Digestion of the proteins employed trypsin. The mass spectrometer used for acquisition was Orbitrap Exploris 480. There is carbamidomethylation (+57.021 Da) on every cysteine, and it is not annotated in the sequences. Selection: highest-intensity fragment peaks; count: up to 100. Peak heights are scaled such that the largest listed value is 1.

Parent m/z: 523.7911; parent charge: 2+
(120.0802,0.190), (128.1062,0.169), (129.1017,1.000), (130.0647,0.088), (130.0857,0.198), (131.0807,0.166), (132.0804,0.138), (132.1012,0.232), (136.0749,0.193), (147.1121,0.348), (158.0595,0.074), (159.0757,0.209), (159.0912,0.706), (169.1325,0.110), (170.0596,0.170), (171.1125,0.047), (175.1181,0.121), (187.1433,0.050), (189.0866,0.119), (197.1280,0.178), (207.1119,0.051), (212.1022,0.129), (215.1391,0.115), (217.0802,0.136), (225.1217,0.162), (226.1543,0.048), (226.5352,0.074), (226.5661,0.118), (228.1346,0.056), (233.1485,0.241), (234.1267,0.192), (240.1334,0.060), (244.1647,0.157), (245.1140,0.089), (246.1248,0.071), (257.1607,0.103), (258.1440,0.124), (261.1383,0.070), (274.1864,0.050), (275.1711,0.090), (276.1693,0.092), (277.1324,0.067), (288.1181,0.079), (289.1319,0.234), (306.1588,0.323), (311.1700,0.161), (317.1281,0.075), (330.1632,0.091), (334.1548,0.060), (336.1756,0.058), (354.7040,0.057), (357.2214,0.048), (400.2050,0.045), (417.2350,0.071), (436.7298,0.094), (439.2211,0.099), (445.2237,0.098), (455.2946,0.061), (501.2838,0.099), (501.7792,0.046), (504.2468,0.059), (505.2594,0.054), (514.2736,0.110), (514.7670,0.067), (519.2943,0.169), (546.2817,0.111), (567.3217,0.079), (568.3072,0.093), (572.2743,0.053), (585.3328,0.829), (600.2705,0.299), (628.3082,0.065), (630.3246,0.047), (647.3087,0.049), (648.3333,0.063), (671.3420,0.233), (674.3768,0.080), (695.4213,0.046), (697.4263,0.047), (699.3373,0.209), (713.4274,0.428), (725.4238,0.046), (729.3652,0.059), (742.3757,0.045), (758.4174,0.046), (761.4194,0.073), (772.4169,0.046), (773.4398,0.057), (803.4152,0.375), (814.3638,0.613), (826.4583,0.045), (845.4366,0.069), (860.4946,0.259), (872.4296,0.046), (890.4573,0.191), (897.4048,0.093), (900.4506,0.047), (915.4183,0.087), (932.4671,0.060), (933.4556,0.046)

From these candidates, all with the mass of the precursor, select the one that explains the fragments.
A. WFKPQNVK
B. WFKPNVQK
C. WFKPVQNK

(B)

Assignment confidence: near certain, 99%
Interpreted peaks:
imm F 120.0802
y1-18 129.1017
y1-17 130.0857
y1 147.1121
imm W 159.0912
y2-18 257.1607
y2-17 258.1440
y2 275.1711
a2 306.1588
internal PNV 311.1700
b2 334.1548
y6^2 357.2214
b3-17 445.2237
y5-17 568.3072
y5 585.3328
y6 713.4274
b6 772.4169
y7 860.4946